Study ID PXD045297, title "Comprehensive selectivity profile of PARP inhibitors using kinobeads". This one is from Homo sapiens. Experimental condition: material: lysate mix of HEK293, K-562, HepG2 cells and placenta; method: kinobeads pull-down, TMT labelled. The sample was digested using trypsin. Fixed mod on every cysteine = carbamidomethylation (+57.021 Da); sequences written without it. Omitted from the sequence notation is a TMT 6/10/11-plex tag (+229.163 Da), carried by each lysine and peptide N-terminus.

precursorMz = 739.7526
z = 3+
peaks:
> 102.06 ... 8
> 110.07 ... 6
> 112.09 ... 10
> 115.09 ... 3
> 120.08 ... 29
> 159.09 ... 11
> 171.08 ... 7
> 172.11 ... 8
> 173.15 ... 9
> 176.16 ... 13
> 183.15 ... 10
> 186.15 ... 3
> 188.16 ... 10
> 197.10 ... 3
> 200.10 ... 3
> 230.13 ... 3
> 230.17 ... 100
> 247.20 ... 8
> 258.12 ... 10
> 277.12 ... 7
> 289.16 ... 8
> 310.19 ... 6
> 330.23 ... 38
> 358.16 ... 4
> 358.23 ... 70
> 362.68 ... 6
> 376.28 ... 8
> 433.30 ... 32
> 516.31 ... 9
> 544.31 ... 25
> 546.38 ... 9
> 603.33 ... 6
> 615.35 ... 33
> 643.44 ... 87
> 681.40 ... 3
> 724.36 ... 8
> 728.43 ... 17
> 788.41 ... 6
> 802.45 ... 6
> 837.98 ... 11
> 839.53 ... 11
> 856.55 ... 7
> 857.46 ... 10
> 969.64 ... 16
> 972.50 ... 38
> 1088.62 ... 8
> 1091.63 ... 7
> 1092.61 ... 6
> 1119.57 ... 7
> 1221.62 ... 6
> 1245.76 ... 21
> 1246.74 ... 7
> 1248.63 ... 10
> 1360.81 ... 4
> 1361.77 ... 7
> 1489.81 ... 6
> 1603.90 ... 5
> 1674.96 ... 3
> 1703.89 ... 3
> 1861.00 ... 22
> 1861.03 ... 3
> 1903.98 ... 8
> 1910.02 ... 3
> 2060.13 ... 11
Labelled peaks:
* 102.06 = imm E
* 112.09 = imm R-NH3
* 120.08 = imm F
* 159.09 = imm W
* 230.17 = whole tag
* 258.12 = int WA
* 277.12 = int FE
* 330.23 = a1
* 358.16 = int LED
* 358.23 = b1
* 376.28 = y1
* 433.30 = y2
* 516.31 = a2
* 544.31 = b2
* 546.38 = y3
* 615.35 = b3
* 643.44 = y4
* 728.43 = b4
* 839.53 = y6-NH3
* 856.55 = y6
* 969.64 = y7
* 972.50 = b6
* 1119.57 = b7
* 1245.76 = y9
* 1489.81 = y11
Candidate sequences:
1. QWALEDFEIGRPLGK (0.99)
PTMs: only the fixed ones
Calculated mass: 2216.2359 Da
Intensity explained: 69%
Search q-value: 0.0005
From protein: Aurora kinase A (AURKA, O14965)
Order not fixed by the main ion series: E5-D6, G10-R11